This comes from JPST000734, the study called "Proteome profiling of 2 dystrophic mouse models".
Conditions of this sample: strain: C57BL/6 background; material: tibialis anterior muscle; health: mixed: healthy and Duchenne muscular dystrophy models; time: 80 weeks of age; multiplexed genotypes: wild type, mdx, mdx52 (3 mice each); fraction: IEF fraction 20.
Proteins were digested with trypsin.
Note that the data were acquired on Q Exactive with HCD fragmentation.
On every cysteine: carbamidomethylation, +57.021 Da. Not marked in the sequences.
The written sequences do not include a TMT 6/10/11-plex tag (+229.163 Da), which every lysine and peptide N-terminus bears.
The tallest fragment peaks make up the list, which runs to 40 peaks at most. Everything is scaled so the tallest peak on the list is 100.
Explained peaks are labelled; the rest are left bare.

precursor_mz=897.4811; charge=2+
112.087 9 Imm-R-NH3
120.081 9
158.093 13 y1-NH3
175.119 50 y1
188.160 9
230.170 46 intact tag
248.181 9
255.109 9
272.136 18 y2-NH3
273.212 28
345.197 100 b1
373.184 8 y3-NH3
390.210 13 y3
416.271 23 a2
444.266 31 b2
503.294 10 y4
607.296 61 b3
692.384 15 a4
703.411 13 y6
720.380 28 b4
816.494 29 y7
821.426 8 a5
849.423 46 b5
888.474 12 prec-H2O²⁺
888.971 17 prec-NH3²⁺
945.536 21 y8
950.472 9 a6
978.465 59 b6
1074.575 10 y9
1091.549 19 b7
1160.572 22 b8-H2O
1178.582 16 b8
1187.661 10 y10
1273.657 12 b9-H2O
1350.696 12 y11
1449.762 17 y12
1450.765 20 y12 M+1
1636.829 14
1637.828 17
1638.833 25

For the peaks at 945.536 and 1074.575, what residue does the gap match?
Gap: 129.039 | Match: glutamate (E) | Residue mass: 129.043

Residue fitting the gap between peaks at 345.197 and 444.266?
They sit 99.069 apart, and that matches valine (V) (residue mass 99.068).

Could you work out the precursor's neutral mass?
That works out to 1792.948 Da: (m/z − 1.00728) × 2.

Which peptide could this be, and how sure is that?
DVM[Dioxidation]LEELSLLTNR
How sure: probable, 90%

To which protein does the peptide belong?
Myozenin-1 (Myoz1, Q9JK37), residues 43 to 55.

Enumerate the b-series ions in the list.
b1, b2, b3, b4, b5, b6, b7 and b8.